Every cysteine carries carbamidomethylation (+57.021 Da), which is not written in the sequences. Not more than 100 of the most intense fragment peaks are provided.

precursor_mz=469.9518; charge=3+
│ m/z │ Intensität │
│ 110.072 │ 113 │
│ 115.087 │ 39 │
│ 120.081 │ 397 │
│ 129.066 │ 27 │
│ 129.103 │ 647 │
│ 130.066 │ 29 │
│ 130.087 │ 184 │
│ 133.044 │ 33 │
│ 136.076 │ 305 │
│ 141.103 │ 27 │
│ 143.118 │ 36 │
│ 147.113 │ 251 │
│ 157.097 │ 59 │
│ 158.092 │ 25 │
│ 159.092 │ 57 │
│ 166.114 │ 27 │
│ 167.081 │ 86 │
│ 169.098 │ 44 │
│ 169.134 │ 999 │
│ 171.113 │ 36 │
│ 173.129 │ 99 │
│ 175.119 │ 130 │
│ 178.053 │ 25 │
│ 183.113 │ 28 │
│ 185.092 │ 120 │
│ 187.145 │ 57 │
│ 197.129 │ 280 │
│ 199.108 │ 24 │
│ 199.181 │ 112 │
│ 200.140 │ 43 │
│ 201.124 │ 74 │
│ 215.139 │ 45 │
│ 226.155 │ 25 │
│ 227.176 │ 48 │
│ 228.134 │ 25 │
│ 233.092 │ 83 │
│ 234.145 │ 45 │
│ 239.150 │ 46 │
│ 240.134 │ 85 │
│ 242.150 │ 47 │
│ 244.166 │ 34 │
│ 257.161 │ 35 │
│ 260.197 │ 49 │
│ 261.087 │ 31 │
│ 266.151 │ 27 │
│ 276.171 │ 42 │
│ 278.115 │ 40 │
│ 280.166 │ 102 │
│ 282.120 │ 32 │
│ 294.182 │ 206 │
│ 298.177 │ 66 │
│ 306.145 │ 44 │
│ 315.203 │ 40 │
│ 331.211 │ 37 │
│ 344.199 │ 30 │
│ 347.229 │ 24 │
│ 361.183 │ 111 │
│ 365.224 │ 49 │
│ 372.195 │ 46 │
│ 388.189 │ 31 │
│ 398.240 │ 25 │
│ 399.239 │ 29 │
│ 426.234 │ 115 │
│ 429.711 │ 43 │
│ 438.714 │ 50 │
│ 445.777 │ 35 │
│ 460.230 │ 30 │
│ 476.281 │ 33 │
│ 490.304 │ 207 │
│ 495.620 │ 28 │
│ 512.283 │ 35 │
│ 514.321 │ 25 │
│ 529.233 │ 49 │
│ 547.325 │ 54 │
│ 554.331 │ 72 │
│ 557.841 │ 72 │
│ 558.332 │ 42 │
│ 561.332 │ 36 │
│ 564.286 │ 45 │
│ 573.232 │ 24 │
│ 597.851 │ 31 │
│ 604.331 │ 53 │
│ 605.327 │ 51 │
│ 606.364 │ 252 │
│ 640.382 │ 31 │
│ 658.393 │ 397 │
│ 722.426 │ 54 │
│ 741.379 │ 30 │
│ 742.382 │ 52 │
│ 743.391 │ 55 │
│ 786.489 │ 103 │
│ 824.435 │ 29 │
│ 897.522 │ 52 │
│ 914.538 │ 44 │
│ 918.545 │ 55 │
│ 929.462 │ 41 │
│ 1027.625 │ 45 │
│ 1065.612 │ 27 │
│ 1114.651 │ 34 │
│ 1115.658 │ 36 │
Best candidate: PVPSLQKPAPVFK - secure, 99%
Modified residues: none
Error: +3.5 ppm
Bond coverage: 10 of 12
Species: Tenebrio molitor
Order not fixed by the main ion series: P1-V2, P10-V11
Ions assigned: imm F at 120.081 | y1-H2O at 129.103 | y1-NH3 at 130.087 | int. PA-CO at 141.103 | y1 at 147.113 | int. PS-CO at 157.097 | int. PS-H2O at 167.081 | int. PA at 169.098 | a2 at 169.134 | int. SL-CO at 173.129 | int. SL-H2O at 183.113 | int. PS at 185.092 | b2 at 197.129 | int. SL at 201.124 | int. KP at 226.155 | int. LQ at 242.150 | int. QK at 257.161 | int. PAP at 266.151 | b3-H2O at 276.171 | int. PSL-H2O at 280.166 | b3 at 294.182 | int. PSL at 298.177 | int. PVF at 344.199 | int. PSLQ at 426.234 | b5-H2O at 476.281 | y4 at 490.304 | y9++ at 514.321 | int. PSLQK at 554.331 | b11++ at 557.841 | y5 at 561.332 | y11-NH3++ at 597.851 | b6-NH3 at 605.327 | y11++ at 606.364 | y6 at 658.393 | y7 at 786.489 | y8-NH3 at 897.522 | y8 at 914.538 | b9 at 918.545 | y9 at 1027.625 | b11 at 1114.651 | b11 M+1 at 1115.658

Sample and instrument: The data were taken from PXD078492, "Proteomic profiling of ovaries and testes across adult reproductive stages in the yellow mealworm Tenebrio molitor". This one is from Tenebrio molitor. The study profiles the proteomes of adult yellow mealworm gonads to follow reproductive ageing. Ovaries and testes were taken from one eclosion cohort at 1, 20 and 50 days after eclosion: newly emerged adults, peak oviposition and post-peak. Gonad proteins digested to peptides; EASY-nLC 1200 with C18 trap and 15 cm analytical column, 120-min gradient, Q Exactive HF, data-dependent acquisition. Digest: trypsin. Fragmentation was carried out by HCD, with Q Exactive HF as the instrument.